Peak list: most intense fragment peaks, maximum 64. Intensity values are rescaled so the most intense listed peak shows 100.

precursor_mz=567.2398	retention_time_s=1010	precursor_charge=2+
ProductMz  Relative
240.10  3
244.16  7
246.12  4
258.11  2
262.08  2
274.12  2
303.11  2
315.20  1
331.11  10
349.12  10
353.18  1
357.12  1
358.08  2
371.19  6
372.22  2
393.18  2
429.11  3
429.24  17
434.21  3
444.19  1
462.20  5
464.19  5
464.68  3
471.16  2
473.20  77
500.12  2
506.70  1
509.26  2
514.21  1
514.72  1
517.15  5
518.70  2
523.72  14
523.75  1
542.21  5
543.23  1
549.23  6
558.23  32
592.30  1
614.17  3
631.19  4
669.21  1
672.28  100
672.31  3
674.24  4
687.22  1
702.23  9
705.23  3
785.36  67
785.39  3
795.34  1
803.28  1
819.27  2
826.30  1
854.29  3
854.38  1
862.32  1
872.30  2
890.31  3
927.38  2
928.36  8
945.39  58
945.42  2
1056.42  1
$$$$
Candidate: STC[+57.0215]IY[+79.9663]GGAPK, 99%
Monoisotopic mass: 1132.4624 Da; Intensity explained: 84%; Bonds covered: 8 of 9; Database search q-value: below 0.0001; Order taken from the database: P9-K10
Peaks accounted for:
y2 +PK 244.16
y3 +A 315.20
y4 +G 372.22
y5 +G 429.24
y6 +Y[+79.9663] 672.28
y7 +I 785.36
y7^2+ 393.18
y8 +C[+57.0215] 945.39
y8^2+ 473.20
y9^2+ +T 523.72
b3 +STC[+57.0215] 349.12
b4 +I 462.20
b5 +Y[+79.9663] 705.23
b7 +GG 819.27
b8 +A 890.31
y8-NH3 928.36
y8-NH3^2+ 464.68
y9-H2O^2+ 514.72
b3-H2O 331.11
b4-H2O 444.19
b5-H2O 687.22
b8-H2O 872.30
a4 434.21
a8 862.32
p-H2O^2+ 558.23
internal-C[+57.0215]I-CO 246.12
internal-TC[+57.0215] 262.08
internal-C[+57.0215]I 274.12
internal-Y[+79.9663]GG 358.08
internal-Y[+79.9663]GGA 429.11
internal-IY[+79.9663]GG 471.16
internal-C[+57.0215]IY[+79.9663] 517.15

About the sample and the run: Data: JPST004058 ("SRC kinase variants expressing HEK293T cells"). The sample derives from Homo sapiens. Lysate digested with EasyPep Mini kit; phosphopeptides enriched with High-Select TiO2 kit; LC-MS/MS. Recorded for this sample: strain: HEK293T; material: cell lysate; extract: TiO2 phosphopeptide enrichment. The proteins were cleaved with trypsin.